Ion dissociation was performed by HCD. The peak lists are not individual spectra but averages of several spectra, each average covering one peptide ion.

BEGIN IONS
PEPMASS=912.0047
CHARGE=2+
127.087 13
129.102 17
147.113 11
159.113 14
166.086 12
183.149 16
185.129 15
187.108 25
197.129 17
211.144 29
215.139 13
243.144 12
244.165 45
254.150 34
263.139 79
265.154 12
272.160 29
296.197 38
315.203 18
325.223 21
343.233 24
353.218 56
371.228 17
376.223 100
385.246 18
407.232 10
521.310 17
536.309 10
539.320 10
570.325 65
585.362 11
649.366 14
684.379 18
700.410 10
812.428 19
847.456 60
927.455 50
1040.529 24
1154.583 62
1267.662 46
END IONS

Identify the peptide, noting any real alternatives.
LT[+43.0058]VAKLNIDQNPGTAPK (confidence 0.99)

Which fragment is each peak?
y6: 570.33
y11: 1154.58
y9: 927.46
y12: 1267.66
y2: 244.17
y10: 1040.53
y8: 812.43
y3: 315.20
y1-H2O: 129.10
y1: 147.11
b5-NH3: 539.32

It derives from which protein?
Thioredoxin 1 (trxA, P0AA25), residues 54 to 70.

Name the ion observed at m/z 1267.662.
m/z 1267.662 corresponds to y12, i.e. the last 12 residues (LNIDQNPGTAPK), charge 1+.

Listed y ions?
y1, y2, y3, y6, y8, y9, y10, y11 and y12.